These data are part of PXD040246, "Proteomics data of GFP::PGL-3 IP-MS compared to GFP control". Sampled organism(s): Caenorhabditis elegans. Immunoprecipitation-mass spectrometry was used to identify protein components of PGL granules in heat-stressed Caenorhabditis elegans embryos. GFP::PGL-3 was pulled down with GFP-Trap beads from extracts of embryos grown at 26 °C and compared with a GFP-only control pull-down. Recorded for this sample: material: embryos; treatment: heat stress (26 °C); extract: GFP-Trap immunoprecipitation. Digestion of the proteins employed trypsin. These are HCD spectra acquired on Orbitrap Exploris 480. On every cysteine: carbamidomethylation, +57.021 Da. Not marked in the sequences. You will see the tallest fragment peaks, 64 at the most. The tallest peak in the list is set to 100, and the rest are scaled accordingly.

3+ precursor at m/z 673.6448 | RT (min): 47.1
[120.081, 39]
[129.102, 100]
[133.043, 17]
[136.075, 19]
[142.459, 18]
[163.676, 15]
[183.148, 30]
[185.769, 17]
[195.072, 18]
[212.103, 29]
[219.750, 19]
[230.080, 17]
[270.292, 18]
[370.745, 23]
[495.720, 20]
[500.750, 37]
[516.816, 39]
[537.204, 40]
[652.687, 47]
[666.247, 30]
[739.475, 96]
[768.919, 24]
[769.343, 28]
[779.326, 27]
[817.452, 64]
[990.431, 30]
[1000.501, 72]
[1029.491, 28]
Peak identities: y4 at 537.204, y5 +E at 666.247, y6 +I at 779.326, y8 +PN at 990.431, y8++ at 495.720, b6 at 769.343, b8 +LF at 1029.491, imm. F at 120.081, imm. C(cam) at 133.043
Rank 1: LCNHPFLFPNIEDSCR (90%)
Formula: C88H131N25O26S2
Theoretical neutral mass: 2017.9139 Da
Bond coverage: 5 of 15
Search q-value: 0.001
Organism: Caenorhabditis elegans
Observed mass: 2017.913 Da
Residues whose order the peaks leave open: L1-F6, L7-F8, P9-N10, D13-R16